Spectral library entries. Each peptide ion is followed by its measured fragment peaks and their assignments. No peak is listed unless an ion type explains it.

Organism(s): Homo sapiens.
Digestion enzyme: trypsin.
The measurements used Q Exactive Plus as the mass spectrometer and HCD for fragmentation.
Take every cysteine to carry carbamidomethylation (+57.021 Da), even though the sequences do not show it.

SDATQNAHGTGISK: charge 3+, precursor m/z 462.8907
101.071 17 Q immonium
110.071 34 H immonium
129.102 100 y1-18
130.086 23 y1-17
147.113 29 y1
175.071 34 a2
203.066 34 b2
216.134 6 y2-18
234.145 27 y2
240.135 8 int(GIS-18)
258.144 11 int(GIS)
498.252 10 y10-17^2
557.283 9 y11^2
562.320 17 y6
592.803 6 y12^2
699.379 16 y7
770.421 7 y8
884.456 13 y9
Assignment confidence: very strong, 99%

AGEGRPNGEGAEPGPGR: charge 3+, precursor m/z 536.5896
101.071 20 a2
102.055 51 E immonium
112.087 7 R-17 immonium
129.066 20 b2
175.119 41 y1
230.114 14 a3
242.137 26 y5^2
329.192 11 y3
386.213 19 y4
483.267 100 y5
594.295 8 y6-18
612.313 15 y6
675.826 10 y14^2
676.327 11 y14^2 isotope
740.359 14 y8
768.855 9 y16^2
868.384 12 b9
925.404 10 b10
968.454 9 a11
996.446 9 b11
Assignment confidence: very strong, 99%